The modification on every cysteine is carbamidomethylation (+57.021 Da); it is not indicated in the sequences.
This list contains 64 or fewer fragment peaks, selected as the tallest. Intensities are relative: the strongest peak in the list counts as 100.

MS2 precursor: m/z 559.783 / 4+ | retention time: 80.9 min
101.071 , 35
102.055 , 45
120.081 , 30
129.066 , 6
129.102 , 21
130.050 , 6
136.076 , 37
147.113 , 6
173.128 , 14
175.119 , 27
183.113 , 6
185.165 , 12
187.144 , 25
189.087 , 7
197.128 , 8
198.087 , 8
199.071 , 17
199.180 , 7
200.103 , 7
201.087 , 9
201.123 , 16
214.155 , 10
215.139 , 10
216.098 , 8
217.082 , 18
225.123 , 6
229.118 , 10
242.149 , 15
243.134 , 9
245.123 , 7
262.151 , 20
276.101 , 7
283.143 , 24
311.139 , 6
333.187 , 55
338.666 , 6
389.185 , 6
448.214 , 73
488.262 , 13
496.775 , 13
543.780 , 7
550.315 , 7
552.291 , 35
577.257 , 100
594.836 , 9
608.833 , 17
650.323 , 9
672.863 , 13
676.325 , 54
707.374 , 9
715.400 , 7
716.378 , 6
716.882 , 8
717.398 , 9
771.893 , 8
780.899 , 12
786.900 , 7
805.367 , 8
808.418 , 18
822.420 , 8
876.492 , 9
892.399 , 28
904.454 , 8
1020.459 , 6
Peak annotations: imm Q at 101.071 | imm E at 102.055 | b2^2 at 129.102 | y1 at 175.119 | int TD-CO at 189.087 | int TD-H2O at 199.071 | int DL-CO at 201.123 | int QL-CO at 214.155 | int LE-CO at 215.139 | y4-NH3^2 at 216.098 | int TD at 217.082 | int LE-H2O at 225.123 | int DL at 229.118 | int QL at 242.149 | int LE at 243.134 | y2-NH3 at 245.123 | y2 at 262.151 | int M(+15.99)Q at 276.101 | y3 at 333.187 | y6^2 at 338.666 | int LM(+15.99)Q at 389.185 | y4 at 448.214 | b8^2 at 488.262 | b9-NH3^2 at 543.780 | b9^2 at 552.291 | y5 at 577.257 | b10^2 at 608.833 | b11^2 at 672.863 | y6 at 676.325 | b12-H2O^2 at 707.374 | b6 at 715.400 | b12^2 at 716.378 | b12^2 M+1 at 716.882 | b13-H2O^2 at 771.893 | b13^2 at 780.899 | y7 at 805.367 | y8 at 892.399 | y9 at 1020.459
Ranked matches:
1. KKLETDLM(+15.99)QLQSEVEDASR	0.99
Modifications: oxidation on M8
Molecular formula: C92H158N26O36S
Bonds covered: 13 of 18
Measured neutral mass: 2235.103 Da

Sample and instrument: The sample originates from Homo sapiens. Conditions of this sample: method: strong cation exchange fractionation; extract: strong cation exchange peptide fraction; fraction: SCX fraction X. Enzyme used for proteolysis: trypsin. MS/MS fragmentation: HCD.